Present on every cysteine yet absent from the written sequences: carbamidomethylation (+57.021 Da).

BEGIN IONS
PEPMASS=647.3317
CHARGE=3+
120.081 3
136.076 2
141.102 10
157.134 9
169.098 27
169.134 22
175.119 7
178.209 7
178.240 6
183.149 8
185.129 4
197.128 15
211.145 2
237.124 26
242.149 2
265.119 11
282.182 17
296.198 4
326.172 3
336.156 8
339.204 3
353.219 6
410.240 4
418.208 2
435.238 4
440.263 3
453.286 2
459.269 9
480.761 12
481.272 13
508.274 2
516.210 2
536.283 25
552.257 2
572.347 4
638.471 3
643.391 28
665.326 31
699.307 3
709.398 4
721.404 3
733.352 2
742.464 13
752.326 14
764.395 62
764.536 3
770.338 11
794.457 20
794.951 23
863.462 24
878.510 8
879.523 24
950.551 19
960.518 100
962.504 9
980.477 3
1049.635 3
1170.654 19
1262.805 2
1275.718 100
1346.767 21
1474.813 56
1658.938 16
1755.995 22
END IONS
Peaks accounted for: 175.119 [y1 +R] | 435.238 [y3 +PY] | 536.283 [y4 +T] | 665.326 [y5 +E] | 764.395 [y6 +V] | 863.462 [y7 +V] | 960.518 [y8 +P] | 480.761 [y8++] | 1170.654 [y10 +PL] | 265.119 [b2 +TY] | 336.156 [b3 +A] | 770.338 [b7] | 980.477 [b9 +PL] | 418.208 [y3-NH3] | 752.326 [b7-H2O] | 237.124 [a2] | 282.182 [internal APL] | 296.198 [internal PVV] | 120.081 [imm(F)] | 136.076 [imm(Y)]
Possible identities:
1) TYAFSEAPLPVVETPYR: 99%
Modified residues: none
Molecular formula: C91H134N20O27
Precursor mass error: +0.3 ppm
Bond coverage: 10 of 16
Measured neutral mass: 1938.973 Da
Order not fixed by the main ion series: T1-Y2, F4-A7, P8-L9, P15-Y16

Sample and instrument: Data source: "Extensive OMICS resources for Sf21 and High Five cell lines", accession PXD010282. Species listed for the study: Spodoptera frugiperda and Trichoplusia ni. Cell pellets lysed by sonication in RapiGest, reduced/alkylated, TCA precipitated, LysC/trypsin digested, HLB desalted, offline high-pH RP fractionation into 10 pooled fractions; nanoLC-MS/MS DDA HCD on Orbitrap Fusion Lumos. Sample details: strain: High Five; material: cells; extract: tryptic peptides, high pH reversed-phase prefractionated; method: MaxQuant Andromeda peak list, HCD FTMS. Digested with trypsin. These are deconvoluted peaks, so an ion of higher charge, the precursor included, can appear at its 1+ m/z.